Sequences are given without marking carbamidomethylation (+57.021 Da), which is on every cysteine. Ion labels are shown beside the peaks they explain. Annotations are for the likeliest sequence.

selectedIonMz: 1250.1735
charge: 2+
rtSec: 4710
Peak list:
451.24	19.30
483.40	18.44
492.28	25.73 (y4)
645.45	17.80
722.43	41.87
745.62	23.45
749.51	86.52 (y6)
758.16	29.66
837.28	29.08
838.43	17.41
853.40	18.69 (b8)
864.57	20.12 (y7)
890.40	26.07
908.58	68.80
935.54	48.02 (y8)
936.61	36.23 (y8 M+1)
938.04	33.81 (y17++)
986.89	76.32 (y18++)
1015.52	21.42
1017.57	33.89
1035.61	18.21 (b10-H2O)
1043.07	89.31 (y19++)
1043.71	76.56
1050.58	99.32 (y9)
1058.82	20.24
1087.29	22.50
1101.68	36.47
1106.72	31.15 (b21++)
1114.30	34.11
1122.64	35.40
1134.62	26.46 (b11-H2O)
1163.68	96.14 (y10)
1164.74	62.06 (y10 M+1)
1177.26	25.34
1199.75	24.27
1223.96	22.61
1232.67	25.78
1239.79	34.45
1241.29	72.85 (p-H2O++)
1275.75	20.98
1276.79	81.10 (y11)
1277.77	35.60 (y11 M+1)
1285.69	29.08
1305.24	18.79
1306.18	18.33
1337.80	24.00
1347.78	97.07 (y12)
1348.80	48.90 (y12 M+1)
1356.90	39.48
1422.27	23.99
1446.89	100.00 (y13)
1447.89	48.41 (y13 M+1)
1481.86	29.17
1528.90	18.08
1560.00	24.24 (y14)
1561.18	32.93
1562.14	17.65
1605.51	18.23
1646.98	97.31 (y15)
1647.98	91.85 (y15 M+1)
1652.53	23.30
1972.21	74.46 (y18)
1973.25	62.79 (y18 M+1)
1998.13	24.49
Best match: EGLDLPEVSLVAILDADKEGFLR, confident, 99%
Elemental formula: C112H183N27O37
Precursor error: +2.3 ppm
Precursor neutral mass: 2498.332 Da
Order not fixed by the main ion series: E1-D4, E7-V8, K18-E19, G20-F21, L22-R23

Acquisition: Species of origin: Cutibacterium granulosum DSM 20700. For digestion, trypsin was used. Run on Orbitrap Fusion Lumos, fragmented with CID. Expect fragment mass errors of up to 0.5 m/z.